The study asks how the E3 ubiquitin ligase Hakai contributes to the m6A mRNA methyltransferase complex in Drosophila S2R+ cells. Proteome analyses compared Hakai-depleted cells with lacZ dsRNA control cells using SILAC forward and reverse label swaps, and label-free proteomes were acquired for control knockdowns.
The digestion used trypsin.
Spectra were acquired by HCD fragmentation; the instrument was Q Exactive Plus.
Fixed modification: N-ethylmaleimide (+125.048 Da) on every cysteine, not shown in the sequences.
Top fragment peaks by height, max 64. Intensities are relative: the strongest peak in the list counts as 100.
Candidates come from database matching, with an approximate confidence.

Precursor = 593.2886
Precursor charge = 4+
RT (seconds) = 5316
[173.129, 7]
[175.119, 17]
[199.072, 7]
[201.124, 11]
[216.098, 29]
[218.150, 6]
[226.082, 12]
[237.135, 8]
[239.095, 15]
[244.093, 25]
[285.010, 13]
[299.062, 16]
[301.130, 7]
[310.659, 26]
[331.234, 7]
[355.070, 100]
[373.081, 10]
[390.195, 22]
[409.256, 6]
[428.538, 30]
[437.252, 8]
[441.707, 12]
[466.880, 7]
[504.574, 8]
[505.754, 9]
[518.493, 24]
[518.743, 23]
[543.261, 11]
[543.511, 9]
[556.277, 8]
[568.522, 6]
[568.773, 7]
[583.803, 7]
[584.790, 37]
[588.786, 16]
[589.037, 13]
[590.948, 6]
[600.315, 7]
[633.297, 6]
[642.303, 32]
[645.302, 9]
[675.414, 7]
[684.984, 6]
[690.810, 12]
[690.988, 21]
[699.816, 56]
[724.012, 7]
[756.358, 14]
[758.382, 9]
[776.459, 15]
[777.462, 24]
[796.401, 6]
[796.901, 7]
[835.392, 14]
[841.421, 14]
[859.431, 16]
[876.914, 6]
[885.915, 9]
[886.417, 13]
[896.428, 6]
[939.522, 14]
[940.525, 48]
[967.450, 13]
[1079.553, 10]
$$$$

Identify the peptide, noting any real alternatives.
VTVHYTGTLDDGTKFDSSRDR
How sure: very strong

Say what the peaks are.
{"a2": 173.13, "y1": 175.12, "b2": 201.12, "VH internal": 237.14, "HY internal": 301.13, "y5++": 310.66, "y10+++": 390.20, "a4": 409.26, "y11+++": 428.54, "b4": 437.25, "y7++": 441.71, "y12+++": 466.88, "y13+++": 504.57, "y8++": 505.75, "y18++++": 518.49, "y18++++ 13C": 518.74, "y19++++": 543.26, "y19++++ 13C": 543.51, "y9++": 556.28, "y20++++": 568.52, "y20++++ 13C": 568.77, "y10++": 584.79, "precursor-H2O++++": 588.79, "precursor-NH3++++": 589.04, "y16+++": 590.95, "b5": 600.32, "y11-H2O++": 633.30, "y11++": 642.30, "y17+++": 645.30, "y12-H2O++": 690.81, "y18+++": 690.99, "y12++": 699.82, "y19+++": 724.01, "y13++": 756.36, "b7": 758.38, "y15++": 835.39, "b8-H2O": 841.42, "b8": 859.43, "y16-H2O++": 876.91, "y16++": 885.92, "y16++ 13C": 886.42, "y17++": 967.45}